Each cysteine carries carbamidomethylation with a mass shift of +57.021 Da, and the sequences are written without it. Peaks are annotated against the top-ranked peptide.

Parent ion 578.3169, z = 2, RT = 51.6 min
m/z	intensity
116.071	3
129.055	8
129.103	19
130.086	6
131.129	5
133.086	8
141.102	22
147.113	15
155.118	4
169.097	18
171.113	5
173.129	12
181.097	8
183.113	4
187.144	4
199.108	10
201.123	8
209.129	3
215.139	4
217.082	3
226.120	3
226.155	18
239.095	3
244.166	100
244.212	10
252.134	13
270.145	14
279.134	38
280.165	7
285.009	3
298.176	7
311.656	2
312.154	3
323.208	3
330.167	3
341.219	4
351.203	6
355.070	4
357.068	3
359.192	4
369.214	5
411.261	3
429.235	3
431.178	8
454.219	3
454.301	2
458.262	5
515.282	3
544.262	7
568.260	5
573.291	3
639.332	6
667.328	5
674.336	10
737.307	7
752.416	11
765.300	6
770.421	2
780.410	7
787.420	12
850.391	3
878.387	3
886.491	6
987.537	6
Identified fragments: y_1-H2O 129.103 | y_1-NH3 130.086 | a_2 141.102 | y_1 147.113 | b_2 169.097 | PT-CO internal 171.113 | TV-CO internal 173.129 | PT-H2O internal 181.097 | TV-H2O internal 183.113 | LT-CO internal 187.144 | PT internal 199.108 | TV internal 201.123 | LT internal 215.139 | TD internal 217.082 | y_2-H2O 226.155 | y_2 244.166 | b_3-H2O 252.134 | b_3 270.145 | PTV-H2O internal 280.165 | PTV internal 298.176 | VDP internal 312.154 | LTD internal 330.167 | a_4 341.219 | b_4-H2O 351.203 | y_3 359.192 | b_4 369.214 | PTVL internal 411.261 | VLTD internal 429.235 | TDVD internal 431.178 | y_4 458.262 | y_5 573.291 | y_6 674.336 | y_7 787.420 | y_8 886.491 | y_9 987.537
Candidates, best first:
1) APTVLTDVDPK (confidence 99%)
Modified residues: none; Molecular formula: C51H86N12O18; Theoretical neutral mass: 1154.6183 Da; Matched intensity: 69%; From protein: Aldehyde dehydrogenase family 3 member A2 (ALDH3A2, P51648); Measured neutral mass: 1154.619 Da

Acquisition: The specimen is from Homo sapiens. Conditions of this sample: material: primary macrophages; treatment: uninfected; time: 6 h; extract: phosphopeptide enrichment (iron affinity); method: Q Exactive positive DDA top10 HCD, 110 min gradient. Fragmentation by HCD.